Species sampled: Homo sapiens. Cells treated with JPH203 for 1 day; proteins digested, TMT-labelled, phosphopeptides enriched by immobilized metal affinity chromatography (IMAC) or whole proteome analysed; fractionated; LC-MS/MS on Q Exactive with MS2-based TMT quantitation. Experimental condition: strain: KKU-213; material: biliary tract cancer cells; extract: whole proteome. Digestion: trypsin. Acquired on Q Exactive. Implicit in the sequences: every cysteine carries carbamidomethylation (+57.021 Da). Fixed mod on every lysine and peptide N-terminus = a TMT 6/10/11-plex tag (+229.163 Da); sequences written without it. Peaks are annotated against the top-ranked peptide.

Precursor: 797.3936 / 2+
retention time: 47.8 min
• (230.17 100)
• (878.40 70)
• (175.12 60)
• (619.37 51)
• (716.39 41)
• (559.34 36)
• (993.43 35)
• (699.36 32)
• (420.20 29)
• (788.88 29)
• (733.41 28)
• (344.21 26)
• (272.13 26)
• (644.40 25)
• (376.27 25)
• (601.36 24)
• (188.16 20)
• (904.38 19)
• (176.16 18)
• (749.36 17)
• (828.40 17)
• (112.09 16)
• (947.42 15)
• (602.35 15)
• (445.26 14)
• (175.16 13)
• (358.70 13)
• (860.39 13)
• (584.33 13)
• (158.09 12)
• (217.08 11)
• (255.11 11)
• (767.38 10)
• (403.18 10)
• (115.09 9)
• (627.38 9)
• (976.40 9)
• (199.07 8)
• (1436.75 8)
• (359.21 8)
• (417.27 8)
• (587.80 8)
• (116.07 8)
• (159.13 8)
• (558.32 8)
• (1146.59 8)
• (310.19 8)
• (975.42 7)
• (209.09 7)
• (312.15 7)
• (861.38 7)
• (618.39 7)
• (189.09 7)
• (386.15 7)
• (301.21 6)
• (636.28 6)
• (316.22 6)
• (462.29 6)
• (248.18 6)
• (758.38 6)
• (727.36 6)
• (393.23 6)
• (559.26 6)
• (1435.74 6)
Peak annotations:
230.17 tag ion
878.40 y7
175.12 y1
716.39 b4
993.43 y8
699.36 b4-NH3
420.20 y3
788.88 prec-NH3 2+
344.21 b1
272.13 y2-NH3
601.36 b3
749.36 y6
828.40 b5-NH3
112.09 Imm-R-NH3
445.26 b2
860.39 y7-H2O
584.33 b3-NH3
158.09 y1-NH3
217.08 int SE
403.18 y3-NH3
976.40 y8-NH3
199.07 int SE-H2O
417.27 a2
587.80 b8 2+
975.42 y8-H2O
861.38 y7-NH3
189.09 int SE-CO
636.28 y5
316.22 a1
Proposed sequence: NTRN(deam)EISEMNR
How sure: 99%
Theoretical neutral mass: 1592.7780 Da; Mass error: -3.3 ppm; Matched intensity: 60%; Bonds covered: 8 of 10; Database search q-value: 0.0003; Protein's organism: Homo sapiens; Observed mass: 1592.773 Da